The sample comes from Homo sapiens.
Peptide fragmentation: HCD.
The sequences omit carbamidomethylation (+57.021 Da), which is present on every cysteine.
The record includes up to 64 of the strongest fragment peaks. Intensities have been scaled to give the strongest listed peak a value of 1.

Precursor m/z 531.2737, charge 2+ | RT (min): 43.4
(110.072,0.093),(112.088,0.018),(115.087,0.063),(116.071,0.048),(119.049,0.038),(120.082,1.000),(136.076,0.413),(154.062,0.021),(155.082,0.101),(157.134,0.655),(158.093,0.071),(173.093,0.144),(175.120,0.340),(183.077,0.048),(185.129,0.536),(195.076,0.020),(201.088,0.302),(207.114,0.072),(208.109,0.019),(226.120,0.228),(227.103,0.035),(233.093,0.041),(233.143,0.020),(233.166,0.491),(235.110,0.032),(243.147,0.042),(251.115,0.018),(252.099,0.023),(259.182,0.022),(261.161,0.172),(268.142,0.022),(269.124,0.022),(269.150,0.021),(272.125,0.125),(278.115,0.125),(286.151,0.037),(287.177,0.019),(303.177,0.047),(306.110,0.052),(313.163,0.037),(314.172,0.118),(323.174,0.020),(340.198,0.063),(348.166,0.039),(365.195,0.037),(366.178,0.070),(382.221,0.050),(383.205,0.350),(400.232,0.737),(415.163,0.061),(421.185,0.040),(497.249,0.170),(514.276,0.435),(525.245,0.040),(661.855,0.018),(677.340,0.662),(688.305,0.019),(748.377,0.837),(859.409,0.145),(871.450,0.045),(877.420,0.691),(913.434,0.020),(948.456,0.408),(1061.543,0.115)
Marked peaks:
175.120,y1
303.177,y2
400.232,y3
514.276,y4
677.340,y5
748.377,y6
877.420,y7
948.456,y8
185.129,b2
314.172,b3
158.093,y1-NH3
286.151,y2-NH3
382.221,y3-H2O
383.205,y3-NH3
497.249,y4-NH3
366.178,y6-NH3^2
859.409,y7-H2O
157.134,a2
1061.543,p
173.093,internal AE-CO
183.077,internal AE-H2O
201.088,internal AE
207.114,internal AY-CO
226.120,internal PQ
235.110,internal AY
272.125,internal AEA
278.115,internal YN
112.088,imm R-NH3
136.076,imm Y
Top hit: LAEAYNPQR, high, 99%
Modified residues: none; Elemental formula: C46H72N14O15; From protein: Archaemetzincin-1 (AMZ1, Q400G9); Protein positions: 44-52; Stretches of unproven order: none